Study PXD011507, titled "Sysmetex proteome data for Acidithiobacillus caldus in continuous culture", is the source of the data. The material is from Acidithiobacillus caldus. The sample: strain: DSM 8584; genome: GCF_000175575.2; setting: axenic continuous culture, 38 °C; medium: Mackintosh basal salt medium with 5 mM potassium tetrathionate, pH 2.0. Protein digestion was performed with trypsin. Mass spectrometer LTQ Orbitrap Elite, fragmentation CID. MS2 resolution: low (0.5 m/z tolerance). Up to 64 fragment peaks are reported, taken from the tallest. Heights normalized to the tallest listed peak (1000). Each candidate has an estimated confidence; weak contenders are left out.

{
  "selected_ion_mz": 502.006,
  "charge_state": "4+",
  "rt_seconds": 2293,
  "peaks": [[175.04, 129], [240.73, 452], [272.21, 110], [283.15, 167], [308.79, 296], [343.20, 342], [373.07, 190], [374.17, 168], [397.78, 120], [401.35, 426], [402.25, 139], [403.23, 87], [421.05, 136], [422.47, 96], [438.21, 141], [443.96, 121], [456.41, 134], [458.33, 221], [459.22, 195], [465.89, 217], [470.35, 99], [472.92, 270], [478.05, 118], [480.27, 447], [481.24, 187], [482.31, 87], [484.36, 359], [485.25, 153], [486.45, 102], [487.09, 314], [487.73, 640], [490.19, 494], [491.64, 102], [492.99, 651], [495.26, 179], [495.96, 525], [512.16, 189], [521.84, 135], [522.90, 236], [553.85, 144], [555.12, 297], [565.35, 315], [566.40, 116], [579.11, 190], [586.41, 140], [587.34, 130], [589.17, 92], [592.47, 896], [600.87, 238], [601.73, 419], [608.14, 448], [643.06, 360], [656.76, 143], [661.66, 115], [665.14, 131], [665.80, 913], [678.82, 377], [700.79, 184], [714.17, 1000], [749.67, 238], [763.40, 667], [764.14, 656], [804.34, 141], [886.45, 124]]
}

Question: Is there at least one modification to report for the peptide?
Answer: Yes. To be listed: cyclisation to pyroglutamate on the N-terminus.

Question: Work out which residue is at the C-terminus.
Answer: Residue: arginine (R).

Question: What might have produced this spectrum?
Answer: (-17.03)-QREDYEAGRLPGAVHAPR [99%]

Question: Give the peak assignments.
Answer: b13^2 = 714.17, y13^2 = 665.80, b14^2 = 763.40, y4^2 = 240.73, y4 = 480.27, y12^3 or b10^3 = 401.35, y12^2 or b10^2 = 601.73, y3 = 343.20, b4 = 512.16, y4 isotope = 481.24, b4-17 = 495.26, b6 or y8 = 804.34, y1 = 175.04, y2 = 272.21

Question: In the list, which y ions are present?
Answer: y1, y2, y3, y4 and y13.

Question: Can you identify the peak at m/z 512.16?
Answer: Ion: b4. m/z: 512.16. Corresponds to the first 4 residues (QRED), charge 1+.

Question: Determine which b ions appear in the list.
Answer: b4, b13 and b14.

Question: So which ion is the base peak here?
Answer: The signal at m/z 714.17 corresponds to b13^2, namely the first 13 residues (QREDYEAGRLPGA), charge 2+.